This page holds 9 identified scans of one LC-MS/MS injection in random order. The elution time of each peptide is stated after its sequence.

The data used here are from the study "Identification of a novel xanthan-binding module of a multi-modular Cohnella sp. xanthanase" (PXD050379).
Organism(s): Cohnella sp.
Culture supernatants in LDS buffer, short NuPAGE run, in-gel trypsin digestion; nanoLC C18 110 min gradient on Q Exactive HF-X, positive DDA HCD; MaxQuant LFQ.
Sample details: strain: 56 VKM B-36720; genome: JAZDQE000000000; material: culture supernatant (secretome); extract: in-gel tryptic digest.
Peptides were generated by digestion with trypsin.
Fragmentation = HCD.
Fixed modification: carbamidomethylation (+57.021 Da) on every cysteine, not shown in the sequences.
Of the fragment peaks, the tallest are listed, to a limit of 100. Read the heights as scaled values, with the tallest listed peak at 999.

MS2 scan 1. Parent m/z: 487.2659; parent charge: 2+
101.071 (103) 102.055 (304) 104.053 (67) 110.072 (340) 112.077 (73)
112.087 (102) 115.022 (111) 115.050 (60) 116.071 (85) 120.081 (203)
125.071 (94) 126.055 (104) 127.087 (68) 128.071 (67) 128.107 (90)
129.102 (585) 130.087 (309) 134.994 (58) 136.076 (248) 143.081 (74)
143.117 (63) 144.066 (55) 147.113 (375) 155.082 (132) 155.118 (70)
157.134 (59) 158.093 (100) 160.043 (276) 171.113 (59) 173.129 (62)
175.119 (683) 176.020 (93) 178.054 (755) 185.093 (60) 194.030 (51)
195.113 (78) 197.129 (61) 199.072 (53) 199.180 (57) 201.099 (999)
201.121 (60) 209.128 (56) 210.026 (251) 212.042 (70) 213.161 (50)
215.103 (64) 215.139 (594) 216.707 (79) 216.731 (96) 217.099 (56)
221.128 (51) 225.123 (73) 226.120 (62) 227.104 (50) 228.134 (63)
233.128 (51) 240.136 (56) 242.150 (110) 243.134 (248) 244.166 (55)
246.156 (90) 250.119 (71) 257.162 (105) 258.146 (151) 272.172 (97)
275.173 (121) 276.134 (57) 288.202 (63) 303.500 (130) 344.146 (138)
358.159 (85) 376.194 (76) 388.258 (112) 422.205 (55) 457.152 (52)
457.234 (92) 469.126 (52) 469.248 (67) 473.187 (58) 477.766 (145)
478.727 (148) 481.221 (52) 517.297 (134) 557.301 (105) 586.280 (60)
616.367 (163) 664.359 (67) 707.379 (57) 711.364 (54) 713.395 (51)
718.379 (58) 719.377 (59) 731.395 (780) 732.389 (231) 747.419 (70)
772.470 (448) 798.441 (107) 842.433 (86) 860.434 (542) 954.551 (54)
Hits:
* IEDVELQK 0.99
Explained peaks: y(1) 147.113, y(2) 275.173, y(3) 388.258, y(4) 517.297, y(5) 616.367, y(6) 731.395, y(7) 860.434, b(2) 243.134, b(3) 358.159, b(4) 457.234, b(5) 586.280, y(1)-H2O 129.102, y(1)-NH3 130.087, y(2)-H2O 257.162, y(2)-NH3 258.146, y(6)-H2O 713.395, y(7)-H2O 842.433, y(7)-NH3 2+ 422.205, b(2)-H2O 225.123, a(2) 215.139, int EDV 344.146, int EDVE 473.187, imm. Q 101.071, imm. E 102.055
RT (min): 35.0

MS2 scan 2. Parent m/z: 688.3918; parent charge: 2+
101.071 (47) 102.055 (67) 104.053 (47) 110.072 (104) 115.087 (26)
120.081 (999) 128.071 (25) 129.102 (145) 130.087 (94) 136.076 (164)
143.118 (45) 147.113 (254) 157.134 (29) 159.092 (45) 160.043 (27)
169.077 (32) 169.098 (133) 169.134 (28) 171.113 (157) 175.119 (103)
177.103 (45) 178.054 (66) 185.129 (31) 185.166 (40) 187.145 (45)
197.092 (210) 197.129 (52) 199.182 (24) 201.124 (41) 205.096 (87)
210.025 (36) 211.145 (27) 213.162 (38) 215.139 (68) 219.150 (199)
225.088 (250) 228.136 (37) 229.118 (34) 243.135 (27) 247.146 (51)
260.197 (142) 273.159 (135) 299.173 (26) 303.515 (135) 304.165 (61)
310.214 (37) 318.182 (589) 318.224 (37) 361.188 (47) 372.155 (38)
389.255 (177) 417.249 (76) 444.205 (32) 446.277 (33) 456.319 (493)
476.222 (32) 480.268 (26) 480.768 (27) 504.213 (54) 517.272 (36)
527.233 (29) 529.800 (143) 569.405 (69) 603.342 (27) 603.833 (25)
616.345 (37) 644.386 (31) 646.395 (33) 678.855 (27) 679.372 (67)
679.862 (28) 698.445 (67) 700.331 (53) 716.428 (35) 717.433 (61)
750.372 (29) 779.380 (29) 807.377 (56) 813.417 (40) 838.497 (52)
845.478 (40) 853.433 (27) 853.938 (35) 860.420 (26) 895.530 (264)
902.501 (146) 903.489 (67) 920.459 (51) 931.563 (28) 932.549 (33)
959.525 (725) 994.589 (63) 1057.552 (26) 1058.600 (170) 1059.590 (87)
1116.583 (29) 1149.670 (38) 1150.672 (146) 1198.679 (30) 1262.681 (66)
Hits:
* IGFVGGM[+15.9949]ELPVIK 0.99
Explained peaks: y(1) 147.113, y(2) 260.197, y(4) 456.319, y(5) 569.405, y(6) 698.445, y(7) 845.478, y(8) 902.501, y(9) 959.525, y(9) 2+ 480.268, y(10) 1058.600, y(10) 2+ 529.800, y(11) 2+ 603.342, y(12) 1262.681, b(2) 171.113, b(3) 318.182, b(4) 417.249, b(8) 807.377, b(9) 920.459, b(11) 1116.583, y(1)-H2O 129.102, y(1)-NH3 130.087, y(9)-CH4SO 895.530, y(10)-CH4SO 994.589, y(12)-CH4SO 1198.679, a(2) 143.118, a(4) 389.255, a(8) 779.380, precursor-H2O 2+ 679.372, precursor-NH3 2+ 679.862, int PV-CO 169.134, int GF-CO 177.103, int VI-CO 185.166, int PV 197.129, int GF 205.096, int LP 211.145, int VI 213.162, int EL-CO 215.139, int FV-CO 219.150, int EL 243.135, int FV 247.146, int GFV 304.165, int LPV 310.214, int GFVG 361.188, imm. E 102.055, imm. M 104.053, imm. F 120.081, y(9) 2+ iso1 480.768
RT (min): 55.5

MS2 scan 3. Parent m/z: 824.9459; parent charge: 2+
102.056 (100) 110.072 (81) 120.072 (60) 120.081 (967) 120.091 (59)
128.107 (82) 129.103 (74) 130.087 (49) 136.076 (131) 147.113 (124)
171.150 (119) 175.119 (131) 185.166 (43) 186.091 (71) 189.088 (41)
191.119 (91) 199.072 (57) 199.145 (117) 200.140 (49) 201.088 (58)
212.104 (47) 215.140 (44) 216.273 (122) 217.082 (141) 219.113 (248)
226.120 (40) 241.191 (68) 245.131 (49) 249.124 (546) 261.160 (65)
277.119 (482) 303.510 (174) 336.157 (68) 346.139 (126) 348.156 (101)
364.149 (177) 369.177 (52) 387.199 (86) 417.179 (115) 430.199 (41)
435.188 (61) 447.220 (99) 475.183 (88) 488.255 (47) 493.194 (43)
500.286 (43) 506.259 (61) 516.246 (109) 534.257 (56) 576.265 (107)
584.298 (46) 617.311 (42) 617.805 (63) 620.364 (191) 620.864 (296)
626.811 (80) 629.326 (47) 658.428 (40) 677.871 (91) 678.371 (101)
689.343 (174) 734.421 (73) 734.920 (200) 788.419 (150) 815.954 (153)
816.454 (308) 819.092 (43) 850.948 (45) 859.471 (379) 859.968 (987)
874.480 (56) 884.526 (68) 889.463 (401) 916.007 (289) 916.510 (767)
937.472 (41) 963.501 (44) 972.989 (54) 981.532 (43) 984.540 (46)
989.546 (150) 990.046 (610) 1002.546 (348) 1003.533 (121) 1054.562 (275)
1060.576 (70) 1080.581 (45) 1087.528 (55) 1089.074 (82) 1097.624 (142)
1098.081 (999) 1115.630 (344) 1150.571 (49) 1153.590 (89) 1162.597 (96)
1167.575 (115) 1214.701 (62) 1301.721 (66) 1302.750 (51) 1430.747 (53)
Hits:
* FAESVLLTVIENGEK 0.99
Explained peaks: y(1) 147.113, y(4) 447.220, y(5) 576.265, y(6) 689.343, y(7) 788.419, y(8) 889.463, y(9) 1002.546, y(10) 1115.630, y(11) 1214.701, y(12) 1301.721, b(2) 219.113, b(3) 348.156, b(4) 435.188, b(5) 534.257, y(1)-H2O 129.103, y(1)-NH3 130.087, y(4)-NH3 430.199, y(9)-H2O 984.540, y(10)-H2O 1097.624, b(4)-H2O 417.179, b(5)-H2O 516.246, b(6)-H2O 629.326, a(2) 191.119, a(5) 506.259, imm. E 102.056, imm. F 120.081
RT (min): 61.6

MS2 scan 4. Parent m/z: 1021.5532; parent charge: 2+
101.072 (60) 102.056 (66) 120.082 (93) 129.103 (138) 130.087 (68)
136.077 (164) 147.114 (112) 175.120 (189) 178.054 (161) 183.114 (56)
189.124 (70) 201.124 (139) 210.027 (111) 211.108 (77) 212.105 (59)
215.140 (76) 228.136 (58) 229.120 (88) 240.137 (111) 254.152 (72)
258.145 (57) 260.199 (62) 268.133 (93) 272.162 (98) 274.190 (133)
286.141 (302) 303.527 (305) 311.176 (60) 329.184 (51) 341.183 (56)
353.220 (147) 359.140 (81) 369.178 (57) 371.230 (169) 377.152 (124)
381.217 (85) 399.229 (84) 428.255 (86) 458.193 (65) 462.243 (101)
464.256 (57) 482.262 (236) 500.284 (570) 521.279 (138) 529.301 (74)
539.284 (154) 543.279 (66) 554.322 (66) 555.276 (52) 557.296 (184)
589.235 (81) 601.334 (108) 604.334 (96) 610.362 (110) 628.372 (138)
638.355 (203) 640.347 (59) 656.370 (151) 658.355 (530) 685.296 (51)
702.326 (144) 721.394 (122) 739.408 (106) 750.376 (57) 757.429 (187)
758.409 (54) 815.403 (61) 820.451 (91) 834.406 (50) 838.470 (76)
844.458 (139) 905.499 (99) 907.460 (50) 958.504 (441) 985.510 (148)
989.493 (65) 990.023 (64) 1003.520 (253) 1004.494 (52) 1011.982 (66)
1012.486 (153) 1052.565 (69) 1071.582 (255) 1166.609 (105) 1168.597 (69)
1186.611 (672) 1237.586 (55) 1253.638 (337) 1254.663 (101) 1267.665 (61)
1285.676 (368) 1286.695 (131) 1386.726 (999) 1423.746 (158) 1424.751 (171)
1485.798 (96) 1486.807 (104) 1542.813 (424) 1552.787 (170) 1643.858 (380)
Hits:
* EVGLTGVTVDINSVGTPEVR 0.90
Explained peaks: y(1) 175.120, y(2) 274.190, y(4) 500.284, y(5) 601.334, y(6) 658.355, y(7) 757.429, y(8) 844.458, y(9) 958.504, y(10) 1071.582, y(11) 1186.611, y(13) 1386.726, y(14) 1485.798, y(16) 1643.858, b(2) 229.120, b(3) 286.141, b(4) 399.229, b(6) 557.296, b(7) 656.370, b(13) 1285.676, b(16) 1542.813, y(6)-H2O 640.347, y(11)-H2O 1168.597, b(2)-H2O 211.108, b(3)-H2O 268.133, b(4)-H2O 381.217, b(5)-H2O 482.262, b(6)-H2O 539.284, b(7)-H2O 638.355, b(8)-H2O 739.408, b(9)-H2O 838.470, b(13)-H2O 1267.665, b(15)-H2O 1423.746, b(15)-NH3 1424.751, a(1) 102.056, a(2) 201.124, a(3) 258.145, a(4) 371.230, a(6) 529.301, a(7) 628.372, int LT 215.140, int IN 228.136, int GLT-H2O 254.152, int GLT 272.162, int GLTG 329.184, y(14) iso1 1486.807
RT (min): 55.0

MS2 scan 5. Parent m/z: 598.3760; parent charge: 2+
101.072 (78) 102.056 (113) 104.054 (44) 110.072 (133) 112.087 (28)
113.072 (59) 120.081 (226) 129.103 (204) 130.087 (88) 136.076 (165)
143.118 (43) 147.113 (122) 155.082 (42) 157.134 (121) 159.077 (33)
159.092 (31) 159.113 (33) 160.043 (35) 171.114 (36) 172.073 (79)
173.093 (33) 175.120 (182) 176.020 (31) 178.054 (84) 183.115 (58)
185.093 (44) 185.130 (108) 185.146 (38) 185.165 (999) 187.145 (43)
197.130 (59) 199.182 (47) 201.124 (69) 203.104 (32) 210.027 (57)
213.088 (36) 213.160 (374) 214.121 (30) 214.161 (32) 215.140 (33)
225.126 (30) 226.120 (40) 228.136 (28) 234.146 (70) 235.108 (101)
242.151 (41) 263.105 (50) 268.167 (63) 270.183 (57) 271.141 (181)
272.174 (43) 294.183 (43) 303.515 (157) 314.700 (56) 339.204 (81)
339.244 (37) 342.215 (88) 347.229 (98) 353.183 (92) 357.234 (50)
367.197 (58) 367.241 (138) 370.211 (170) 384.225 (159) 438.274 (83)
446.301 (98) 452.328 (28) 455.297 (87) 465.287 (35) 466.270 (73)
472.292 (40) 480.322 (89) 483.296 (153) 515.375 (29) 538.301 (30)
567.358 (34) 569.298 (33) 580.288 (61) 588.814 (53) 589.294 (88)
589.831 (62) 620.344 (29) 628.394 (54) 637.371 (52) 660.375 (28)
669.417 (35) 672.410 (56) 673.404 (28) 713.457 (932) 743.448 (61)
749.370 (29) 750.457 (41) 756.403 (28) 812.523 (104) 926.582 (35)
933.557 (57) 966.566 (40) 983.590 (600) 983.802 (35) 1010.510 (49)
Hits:
* LVGNVPGIVISK 0.99
Explained peaks: y(1) 147.113, y(2) 234.146, y(3) 347.229, y(4) 446.301, y(7) 713.457, y(7) 2+ 357.234, y(8) 812.523, y(9) 926.582, y(10) 983.590, b(2) 213.160, b(3) 270.183, b(4) 384.225, b(5) 483.296, b(7) 637.371, b(8) 750.457, y(1)-H2O 129.103, y(1)-NH3 130.087, y(10)-NH3 966.566, b(4)-NH3 367.197, b(5)-H2O 465.287, b(5)-NH3 466.270, b(7)-NH3 620.344, a(2) 185.165, int GI-CO 143.118, int PG 155.082, int GI 171.114, int GN 172.073, int IS-H2O 183.115, int VP 197.130, int IS 201.124, int NV 214.121, int PGI 268.167, int VGN 271.141, int VGNV 370.211, int PGIVI 480.322
RT (min): 49.9

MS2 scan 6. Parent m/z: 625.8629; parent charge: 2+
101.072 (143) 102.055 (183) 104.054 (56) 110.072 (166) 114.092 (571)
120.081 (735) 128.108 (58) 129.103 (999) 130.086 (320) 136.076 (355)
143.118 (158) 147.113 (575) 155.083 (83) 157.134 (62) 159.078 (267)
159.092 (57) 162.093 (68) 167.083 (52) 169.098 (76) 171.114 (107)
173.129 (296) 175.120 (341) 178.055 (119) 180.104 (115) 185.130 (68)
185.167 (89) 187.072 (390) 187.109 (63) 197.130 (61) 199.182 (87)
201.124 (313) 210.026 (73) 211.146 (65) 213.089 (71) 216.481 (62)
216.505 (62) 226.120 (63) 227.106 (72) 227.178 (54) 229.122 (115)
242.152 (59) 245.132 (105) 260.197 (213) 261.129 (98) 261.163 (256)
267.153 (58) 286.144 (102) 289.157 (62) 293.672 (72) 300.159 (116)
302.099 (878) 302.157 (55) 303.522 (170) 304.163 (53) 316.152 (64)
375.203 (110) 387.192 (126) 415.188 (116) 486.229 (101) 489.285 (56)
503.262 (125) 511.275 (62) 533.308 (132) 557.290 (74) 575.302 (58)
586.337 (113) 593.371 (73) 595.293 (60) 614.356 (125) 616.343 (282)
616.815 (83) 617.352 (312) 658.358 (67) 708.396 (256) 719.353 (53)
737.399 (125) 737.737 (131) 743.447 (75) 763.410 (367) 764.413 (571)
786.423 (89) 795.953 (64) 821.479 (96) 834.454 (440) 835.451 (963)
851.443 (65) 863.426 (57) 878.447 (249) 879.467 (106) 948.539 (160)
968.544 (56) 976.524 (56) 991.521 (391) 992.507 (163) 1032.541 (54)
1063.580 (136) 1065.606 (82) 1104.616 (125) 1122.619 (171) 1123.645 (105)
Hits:
* KGPFIDGYLLK 0.99
Explained peaks: y(1) 147.113, y(2) 260.197, y(5) 593.371, y(6) 708.396, y(7) 821.479, y(8) 968.544, y(9) 1065.606, y(9) 2+ 533.308, y(10) 1122.619, b(6) 658.358, b(8) 878.447, b(9) 991.521, b(10) 1104.616, y(1)-H2O 129.103, y(1)-NH3 130.086, b(2)-NH3 169.098, precursor-NH3 2+ 617.352, imm. F 120.081, imm. Y 136.076
RT (min): 50.7

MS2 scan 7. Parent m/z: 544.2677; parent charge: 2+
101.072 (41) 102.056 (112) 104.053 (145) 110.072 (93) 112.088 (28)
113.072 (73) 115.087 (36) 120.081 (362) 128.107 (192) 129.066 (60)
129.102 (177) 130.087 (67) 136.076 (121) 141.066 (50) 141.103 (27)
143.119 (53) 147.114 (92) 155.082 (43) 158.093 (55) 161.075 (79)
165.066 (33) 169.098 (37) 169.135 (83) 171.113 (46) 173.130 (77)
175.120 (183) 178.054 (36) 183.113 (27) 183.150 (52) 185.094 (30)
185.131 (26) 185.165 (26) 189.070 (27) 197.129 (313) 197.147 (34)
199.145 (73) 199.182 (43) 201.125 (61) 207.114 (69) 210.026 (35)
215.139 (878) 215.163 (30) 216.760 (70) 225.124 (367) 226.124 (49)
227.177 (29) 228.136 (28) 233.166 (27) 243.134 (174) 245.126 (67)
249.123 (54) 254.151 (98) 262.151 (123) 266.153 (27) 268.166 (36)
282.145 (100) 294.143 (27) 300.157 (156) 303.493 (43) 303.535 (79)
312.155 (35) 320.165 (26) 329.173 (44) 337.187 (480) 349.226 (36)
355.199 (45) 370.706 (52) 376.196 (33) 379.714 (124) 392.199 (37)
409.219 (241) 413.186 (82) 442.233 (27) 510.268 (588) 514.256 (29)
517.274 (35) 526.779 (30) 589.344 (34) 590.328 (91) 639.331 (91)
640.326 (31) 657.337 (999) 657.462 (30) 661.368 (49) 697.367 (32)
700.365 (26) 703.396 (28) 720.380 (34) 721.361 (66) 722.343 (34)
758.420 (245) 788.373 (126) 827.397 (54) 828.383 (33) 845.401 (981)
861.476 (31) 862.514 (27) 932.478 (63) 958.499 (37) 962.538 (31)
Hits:
* ELGMFTFSR 0.99
Explained peaks: y(1) 175.120, y(2) 262.151, y(3) 409.219, y(4) 510.268, y(5) 657.337, y(5) 2+ 329.173, y(6) 788.373, y(7) 845.401, y(8) 958.499, b(2) 243.134, b(3) 300.157, y(1)-NH3 158.093, y(2)-NH3 245.126, y(3)-NH3 392.199, y(5)-H2O 639.331, y(5)-H2O 2+ 320.165, y(7)-H2O 827.397, y(7)-NH3 828.383, b(2)-H2O 225.124, b(3)-H2O 282.145, b(4)-H2O 413.186, a(1) 102.056, a(2) 215.139, int LG-CO 143.119, int GM-CO 161.075, int LG 171.113, int GM 189.070, int FT 249.123, imm. M 104.053, imm. R-NH3 112.088, imm. F 120.081
RT (min): 54.6

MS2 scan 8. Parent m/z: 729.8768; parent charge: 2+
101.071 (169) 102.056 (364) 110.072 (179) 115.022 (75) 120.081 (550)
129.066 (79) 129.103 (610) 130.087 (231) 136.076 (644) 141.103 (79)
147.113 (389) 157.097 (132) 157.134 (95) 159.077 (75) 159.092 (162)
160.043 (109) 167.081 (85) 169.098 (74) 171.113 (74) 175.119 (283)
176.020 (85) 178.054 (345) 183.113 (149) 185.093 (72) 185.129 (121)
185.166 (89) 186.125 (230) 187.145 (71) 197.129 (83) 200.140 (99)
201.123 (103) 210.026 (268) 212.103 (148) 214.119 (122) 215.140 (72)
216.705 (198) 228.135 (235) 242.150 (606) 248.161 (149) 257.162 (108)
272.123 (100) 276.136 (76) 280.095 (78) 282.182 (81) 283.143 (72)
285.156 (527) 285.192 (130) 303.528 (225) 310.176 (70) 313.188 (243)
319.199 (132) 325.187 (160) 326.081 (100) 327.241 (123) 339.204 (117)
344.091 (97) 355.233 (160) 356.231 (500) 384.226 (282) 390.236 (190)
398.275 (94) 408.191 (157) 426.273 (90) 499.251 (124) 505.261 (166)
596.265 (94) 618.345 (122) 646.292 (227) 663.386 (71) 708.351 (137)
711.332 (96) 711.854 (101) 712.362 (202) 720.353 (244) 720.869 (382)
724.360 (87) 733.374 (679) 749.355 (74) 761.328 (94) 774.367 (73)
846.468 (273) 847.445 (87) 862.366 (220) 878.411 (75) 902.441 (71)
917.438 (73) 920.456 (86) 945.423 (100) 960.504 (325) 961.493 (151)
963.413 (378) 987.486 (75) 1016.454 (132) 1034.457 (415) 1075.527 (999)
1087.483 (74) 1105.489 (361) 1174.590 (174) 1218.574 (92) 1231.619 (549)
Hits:
* AGVGVDNIDLDAATK 0.99
Explained peaks: y(1) 147.113, y(2) 248.161, y(3) 319.199, y(4) 390.236, y(5) 505.261, y(6) 618.345, y(7) 733.374, y(8) 846.468, y(9) 960.504, y(10) 1075.527, y(11) 1174.590, y(12) 1231.619, b(2) 129.066, b(3) 228.135, b(4) 285.156, b(5) 384.226, b(6) 499.251, y(1)-H2O 129.103, y(1)-NH3 130.087, b(7)-NH3 596.265, a(2) 101.071, a(3) 200.140, a(4) 257.162, a(5) 356.231, precursor-H2O 2+ 720.869, int GVG 214.119, int GVD 272.123, int GVGV 313.188
RT (min): 47.2

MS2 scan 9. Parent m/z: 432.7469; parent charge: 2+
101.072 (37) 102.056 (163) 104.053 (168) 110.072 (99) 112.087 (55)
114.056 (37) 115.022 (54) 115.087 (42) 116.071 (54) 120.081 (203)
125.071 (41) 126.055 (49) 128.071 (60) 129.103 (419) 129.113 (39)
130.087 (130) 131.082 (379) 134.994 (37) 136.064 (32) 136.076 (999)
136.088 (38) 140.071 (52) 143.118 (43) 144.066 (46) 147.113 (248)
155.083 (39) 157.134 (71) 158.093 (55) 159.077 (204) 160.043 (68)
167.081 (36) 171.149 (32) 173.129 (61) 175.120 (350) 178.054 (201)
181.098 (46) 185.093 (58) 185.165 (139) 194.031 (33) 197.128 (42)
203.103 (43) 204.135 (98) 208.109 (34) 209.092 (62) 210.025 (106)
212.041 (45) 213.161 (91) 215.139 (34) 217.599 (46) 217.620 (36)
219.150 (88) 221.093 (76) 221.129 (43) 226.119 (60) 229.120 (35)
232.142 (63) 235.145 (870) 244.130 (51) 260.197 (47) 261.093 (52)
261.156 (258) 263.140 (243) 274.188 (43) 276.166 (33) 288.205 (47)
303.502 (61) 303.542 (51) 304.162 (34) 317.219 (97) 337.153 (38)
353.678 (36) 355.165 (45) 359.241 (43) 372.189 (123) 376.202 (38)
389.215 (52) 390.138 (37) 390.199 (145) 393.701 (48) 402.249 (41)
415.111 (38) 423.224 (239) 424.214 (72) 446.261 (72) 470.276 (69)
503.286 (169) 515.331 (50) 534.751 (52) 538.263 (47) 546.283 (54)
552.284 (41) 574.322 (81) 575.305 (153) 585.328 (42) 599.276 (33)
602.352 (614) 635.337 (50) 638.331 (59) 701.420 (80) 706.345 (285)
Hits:
* YVVIENK 0.99
Explained peaks: y(1) 147.113, y(2) 261.156, y(3) 390.199, y(4) 503.286, y(5) 602.352, y(6) 701.420, b(2) 263.140, y(1)-H2O 129.103, y(1)-NH3 130.087, y(2)-NH3 244.130, y(3)-H2O 372.189, y(5)-NH3 585.328, a(2) 235.145, imm. E 102.056, imm. Y 136.076
RT (min): 32.8